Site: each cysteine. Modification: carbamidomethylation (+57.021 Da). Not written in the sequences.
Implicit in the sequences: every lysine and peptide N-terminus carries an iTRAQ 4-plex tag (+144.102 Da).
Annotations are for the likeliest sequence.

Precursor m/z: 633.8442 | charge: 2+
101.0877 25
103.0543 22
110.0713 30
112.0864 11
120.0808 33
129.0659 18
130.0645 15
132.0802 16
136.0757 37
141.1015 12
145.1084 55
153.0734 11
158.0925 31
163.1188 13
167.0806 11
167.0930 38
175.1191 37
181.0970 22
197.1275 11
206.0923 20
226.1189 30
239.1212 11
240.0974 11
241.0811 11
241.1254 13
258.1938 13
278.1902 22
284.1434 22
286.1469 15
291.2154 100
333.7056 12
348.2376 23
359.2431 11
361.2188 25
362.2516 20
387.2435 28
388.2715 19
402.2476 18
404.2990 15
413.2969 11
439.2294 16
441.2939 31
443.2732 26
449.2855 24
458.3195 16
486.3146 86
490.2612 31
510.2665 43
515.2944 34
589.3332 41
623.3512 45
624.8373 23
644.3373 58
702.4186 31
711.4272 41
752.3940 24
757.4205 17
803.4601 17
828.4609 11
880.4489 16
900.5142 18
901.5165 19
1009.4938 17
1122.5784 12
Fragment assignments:
y1	175.1191
y3	439.2294
y4	510.2665
y5	623.3512
y6	752.3940
y7	880.4489
y8	1009.4938
b1	258.1938
b3	515.2944
b4	644.3373
b5	757.4205
b6	828.4609
y1-17	158.0925
a2	359.2431
parent-18^2+	624.8373
imm R-17	112.0864
imm Y	136.0757
intact tag	145.1084
Best match: LEQEIATYR (secure, 99%)
Modified residues: only the fixed ones | Chemical formula: C53[13C]3H91N14[15N]O18 | Theoretical neutral mass: 1265.6738 Da | Precursor mass error: +0.1 ppm | Matched intensity: 31% | Cleavages seen: 7 of 8

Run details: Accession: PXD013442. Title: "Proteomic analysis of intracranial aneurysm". In terms of species, the sample is from Homo sapiens. The study examines the proteomic basis of intracranial aneurysm formation, rupture and subsequent cerebral vasospasm. Pooled brain vessel tissue and serum from three patient subgroups with intracranial aneurysm and a control group without cerebrovascular disorder were compared by iTRAQ labelling, with each run holding all four groups. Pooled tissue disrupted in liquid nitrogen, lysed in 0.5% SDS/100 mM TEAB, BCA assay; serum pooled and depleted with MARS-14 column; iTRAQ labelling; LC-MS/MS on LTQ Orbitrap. Sample details: material: brain vessel tissue; groups in itraq mix: control and three intracranial aneurysm subgroups (pooled). Protease used: trypsin. Spectra were acquired by HCD fragmentation; the instrument was LTQ Orbitrap.